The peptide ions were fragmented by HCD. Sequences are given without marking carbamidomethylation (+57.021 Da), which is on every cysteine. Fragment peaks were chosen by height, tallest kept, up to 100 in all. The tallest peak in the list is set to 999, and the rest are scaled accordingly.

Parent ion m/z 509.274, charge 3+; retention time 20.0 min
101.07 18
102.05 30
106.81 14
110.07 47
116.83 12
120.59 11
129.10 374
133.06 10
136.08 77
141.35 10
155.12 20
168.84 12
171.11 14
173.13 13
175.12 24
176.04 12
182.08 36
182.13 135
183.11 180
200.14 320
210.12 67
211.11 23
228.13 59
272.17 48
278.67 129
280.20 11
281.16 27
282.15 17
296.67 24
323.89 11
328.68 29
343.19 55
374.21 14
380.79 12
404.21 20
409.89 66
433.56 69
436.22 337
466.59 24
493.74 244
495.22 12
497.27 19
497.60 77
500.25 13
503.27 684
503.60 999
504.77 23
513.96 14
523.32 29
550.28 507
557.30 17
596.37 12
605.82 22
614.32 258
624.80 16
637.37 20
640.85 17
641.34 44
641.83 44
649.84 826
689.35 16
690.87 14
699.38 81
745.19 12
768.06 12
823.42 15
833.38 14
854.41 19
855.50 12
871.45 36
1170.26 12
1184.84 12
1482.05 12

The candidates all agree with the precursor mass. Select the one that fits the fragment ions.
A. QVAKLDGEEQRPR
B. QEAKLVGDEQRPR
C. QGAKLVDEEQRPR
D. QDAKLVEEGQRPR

Result: A, QVAKLDGEEQRPR. The matched b and y ions number 11 for A, 5 for B, 5 for C and 6 for D.

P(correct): 0.99
Ion assignments: 101.07 a1; 102.05 immonium E; 171.11 int. VA; 175.12 y1; 200.14 a2; 210.12 b2-H2O; 211.11 b2-NH3; 228.13 b2; 272.17 y2; 278.67 y4²⁺; 281.16 b3-H2O; 282.15 b3-NH3; 343.19 y5²⁺; 409.89 y10³⁺; 433.56 y11³⁺; 436.22 y7²⁺; 466.59 y12³⁺; 493.74 y8²⁺; 503.27 parent-H2O³⁺; 503.60 parent-NH3³⁺; 523.32 b5-NH3; 550.28 y9²⁺; 605.82 y10-NH3²⁺; 614.32 y10²⁺; 637.37 b6-H2O; 641.34 y11-NH3²⁺; 649.84 y11²⁺; 690.87 y12-NH3²⁺; 699.38 y12²⁺; 854.41 y7-NH3